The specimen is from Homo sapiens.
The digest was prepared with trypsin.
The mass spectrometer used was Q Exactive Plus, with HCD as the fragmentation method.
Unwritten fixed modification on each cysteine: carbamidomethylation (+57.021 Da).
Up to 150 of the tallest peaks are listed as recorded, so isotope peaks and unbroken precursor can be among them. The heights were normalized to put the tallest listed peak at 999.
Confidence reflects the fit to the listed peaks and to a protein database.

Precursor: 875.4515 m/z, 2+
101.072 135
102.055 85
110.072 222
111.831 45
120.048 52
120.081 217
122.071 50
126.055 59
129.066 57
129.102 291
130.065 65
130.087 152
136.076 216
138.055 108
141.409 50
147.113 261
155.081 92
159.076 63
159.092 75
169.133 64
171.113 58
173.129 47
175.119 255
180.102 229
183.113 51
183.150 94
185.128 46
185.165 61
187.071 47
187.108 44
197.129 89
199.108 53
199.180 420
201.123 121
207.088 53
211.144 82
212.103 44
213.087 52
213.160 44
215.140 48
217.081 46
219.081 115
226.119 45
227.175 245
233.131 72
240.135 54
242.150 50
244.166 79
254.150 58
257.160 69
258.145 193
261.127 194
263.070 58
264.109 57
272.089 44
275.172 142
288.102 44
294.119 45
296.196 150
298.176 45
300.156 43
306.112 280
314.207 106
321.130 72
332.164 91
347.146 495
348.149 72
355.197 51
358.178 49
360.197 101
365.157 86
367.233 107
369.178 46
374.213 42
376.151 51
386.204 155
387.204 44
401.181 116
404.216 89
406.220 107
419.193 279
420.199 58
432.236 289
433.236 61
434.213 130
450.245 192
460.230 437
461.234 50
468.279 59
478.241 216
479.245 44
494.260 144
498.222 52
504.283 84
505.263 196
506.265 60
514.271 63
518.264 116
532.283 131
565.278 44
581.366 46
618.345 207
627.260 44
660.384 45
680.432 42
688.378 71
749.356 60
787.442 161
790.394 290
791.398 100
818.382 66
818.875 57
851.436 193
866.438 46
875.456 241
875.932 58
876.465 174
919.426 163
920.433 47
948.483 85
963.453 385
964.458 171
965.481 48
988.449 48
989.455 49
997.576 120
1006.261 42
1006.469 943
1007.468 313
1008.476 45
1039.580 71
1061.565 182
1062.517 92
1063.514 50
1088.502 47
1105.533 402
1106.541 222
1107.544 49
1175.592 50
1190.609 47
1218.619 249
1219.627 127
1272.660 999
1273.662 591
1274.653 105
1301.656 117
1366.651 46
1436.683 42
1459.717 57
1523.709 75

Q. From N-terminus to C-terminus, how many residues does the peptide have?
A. 16 amino acid residues.

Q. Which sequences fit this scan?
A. LLSAM[+15.9949]LVSEGDLTEQK
Confidence: 99%
Could also be: none

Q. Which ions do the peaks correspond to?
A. 1006.469 y9 | 199.180 a2 | 1105.533 y10 | 1007.468 y9 iso1 | 129.102 y1-H2O | 790.394 y7 | 306.112 int. SAM[+15.9949] | 419.193 int. LSAM[+15.9949] | 147.113 y1 | 1218.619 y11 | 227.175 b2 | 875.456 precursor 2+ | 1106.541 y10 iso1 | 618.345 y5 | 505.263 y4 | 258.145 y2-NH3 | 919.426 y8 | 386.204 y3-H2O | 130.087 y1-NH3 | 296.196 b3-H2O | 275.172 y2 | 101.072 imm(Q) | 532.283 b5 | 1219.627 y11 iso1 | 1301.656 y12-CH4SO | 367.233 b4-H2O | 314.207 b3 | 360.197 int. M[+15.9949]LV | 791.398 y7 iso1 | 332.164 int. AM[+15.9949]L | 404.216 y3 | 102.055 imm(E) | 504.283 a5 | 1523.709 y14 | 257.160 y2-H2O | 514.271 b5-H2O | 506.265 y4 iso1 | 468.279 b5-CH4SO | 420.199 int. LSAM[+15.9949] iso1 | 989.455 y9-NH3 | 1107.544 y10 iso2 | 988.449 y9-H2O | 1088.502 y10-NH3 | 920.433 y8 iso1 | 866.438 precursor-H2O 2+ | 581.366 b6-CH4SO | 1008.476 y9 iso2 | 288.102 int. SAM[+15.9949]-H2O | 387.204 y3-H2O iso1 | 1436.683 y13 | 680.432 b7-CH4SO